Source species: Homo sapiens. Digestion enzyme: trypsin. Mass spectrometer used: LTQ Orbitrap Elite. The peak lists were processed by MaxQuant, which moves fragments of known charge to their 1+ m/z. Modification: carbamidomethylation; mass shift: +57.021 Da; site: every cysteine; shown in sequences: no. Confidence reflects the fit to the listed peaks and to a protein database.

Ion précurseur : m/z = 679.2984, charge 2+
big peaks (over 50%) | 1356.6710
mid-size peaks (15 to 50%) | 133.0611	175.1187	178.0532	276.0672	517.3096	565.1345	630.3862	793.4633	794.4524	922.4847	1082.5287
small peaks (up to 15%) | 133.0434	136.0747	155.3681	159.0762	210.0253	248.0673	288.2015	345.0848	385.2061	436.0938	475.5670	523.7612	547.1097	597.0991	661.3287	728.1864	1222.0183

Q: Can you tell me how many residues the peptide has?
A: The peptide has 10 residues.

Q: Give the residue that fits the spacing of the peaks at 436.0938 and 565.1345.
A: The difference is 129.0407, which corresponds to glutamate (E), residue mass 129.0426.

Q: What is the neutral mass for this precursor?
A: Evaluating 2 × (m/z − 1.00728) gives 1356.582 Da.

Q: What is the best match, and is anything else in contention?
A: {"DCCEYITQLR": "99%"}

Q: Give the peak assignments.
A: 175.12 = y1+, 288.20 = y2+, 517.31 = y4+, 630.39 = y5+, 793.46 = y6+, 922.48 = y7+, 1082.53 = y8+, 276.07 = b2+, 436.09 = b3+, 565.13 = b4+, 248.07 = a2+, 133.04 = immonium C(cam), 136.07 = immonium Y

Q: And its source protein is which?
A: Complement C3 (C3, Q2UVX4, Bos taurus), residues 724 to 733.

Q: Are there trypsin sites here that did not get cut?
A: No missed sites.

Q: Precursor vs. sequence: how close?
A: Calculated m/z 679.2974 implies an error of +1.5 ppm.